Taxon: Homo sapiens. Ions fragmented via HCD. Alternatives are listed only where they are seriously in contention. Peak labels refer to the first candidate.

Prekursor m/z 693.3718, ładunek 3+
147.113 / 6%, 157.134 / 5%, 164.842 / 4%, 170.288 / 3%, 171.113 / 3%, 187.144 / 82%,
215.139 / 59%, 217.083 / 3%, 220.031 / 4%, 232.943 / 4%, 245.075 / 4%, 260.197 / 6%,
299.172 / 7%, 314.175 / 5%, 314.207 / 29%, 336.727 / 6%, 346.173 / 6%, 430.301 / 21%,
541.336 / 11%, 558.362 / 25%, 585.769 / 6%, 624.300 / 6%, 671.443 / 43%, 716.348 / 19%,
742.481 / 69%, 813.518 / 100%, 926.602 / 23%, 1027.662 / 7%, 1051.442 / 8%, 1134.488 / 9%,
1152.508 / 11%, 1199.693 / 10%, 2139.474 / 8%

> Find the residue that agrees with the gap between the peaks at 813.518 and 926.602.
The residue mass of leucine or isoleucine (L/I) is 113.084, which matches the gap of 113.084.

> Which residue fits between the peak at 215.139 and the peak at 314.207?
Gap of 99.068 observed, consistent with residue mass 99.068 for valine (V).

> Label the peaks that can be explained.
147.11,y_1 +K
260.20,y_2 +L
187.14,y_3^2+ +L
430.30,y_4 +G
558.36,y_5 +Q
671.44,y_6 +I
742.48,y_7 +A
813.52,y_8 +A
926.60,y_9 +L
1199.69,y_12 +GDT
215.14,b_2 +TL
314.21,b_3 +V
716.35,b_7
1152.51,b_11
541.34,y_5-NH3
1134.49,b_11-H2O
171.11,internal-VA
217.08,internal-SE
245.08,internal-ED
299.17,internal-IQG

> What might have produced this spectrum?
TLVASEDYGDTLAAIQGLLK
Conf.: high, 99%

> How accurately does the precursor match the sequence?
Calc. m/z 693.3720, error -0.4 ppm.

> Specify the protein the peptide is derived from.
Spectrin alpha chain, non-erythrocytic 1 (SPTAN1, Q13813), residues 1891 to 1910.

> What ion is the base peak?
The peak at m/z 813.518 belongs to y_8, i.e. the last 8 residues (AAIQGLLK), charge 1+.

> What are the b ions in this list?
b2, b3, b7 and b11.